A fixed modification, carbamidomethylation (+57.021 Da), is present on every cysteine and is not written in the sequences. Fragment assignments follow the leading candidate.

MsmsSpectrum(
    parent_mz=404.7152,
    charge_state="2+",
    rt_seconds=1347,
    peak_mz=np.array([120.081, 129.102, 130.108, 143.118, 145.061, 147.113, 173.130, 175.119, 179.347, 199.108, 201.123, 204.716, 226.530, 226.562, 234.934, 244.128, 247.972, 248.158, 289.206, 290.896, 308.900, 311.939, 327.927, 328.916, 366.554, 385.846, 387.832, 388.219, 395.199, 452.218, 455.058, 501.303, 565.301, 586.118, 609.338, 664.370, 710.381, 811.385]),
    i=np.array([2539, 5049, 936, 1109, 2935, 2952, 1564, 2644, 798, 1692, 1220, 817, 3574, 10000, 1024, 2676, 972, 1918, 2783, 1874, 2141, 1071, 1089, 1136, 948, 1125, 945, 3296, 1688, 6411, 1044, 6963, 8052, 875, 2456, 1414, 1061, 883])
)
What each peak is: {"147.113": "y1 +K", "248.158": "y2 +T", "395.199": "y3 +M[Oxidation]", "452.218": "y4 +G", "565.301": "y5 +I", "664.370": "y6 +V", "145.061": "b2 +SG", "244.128": "b3 +V", "129.102": "y1-H2O", "388.219": "y4-CH4SO", "501.303": "y5-CH4SO"}
Candidate peptides:
1. SGVIGM[Oxidation]TK [99%]
Calculated mass: 807.4160 Da; Bonds covered: 6 of 7; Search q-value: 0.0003; Source protein: NAD-binding protein (FOMPIDRAFT_1024125, S8E8I2); Measured neutral mass: 807.416 Da; Order taken from the database: S1-G2

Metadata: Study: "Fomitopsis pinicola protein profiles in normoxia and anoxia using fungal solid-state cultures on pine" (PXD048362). Material from Fomitopsis pinicola was analysed. For digestion, trypsin was used. Tandem mass spectra were obtained on Orbitrap Exploris 480.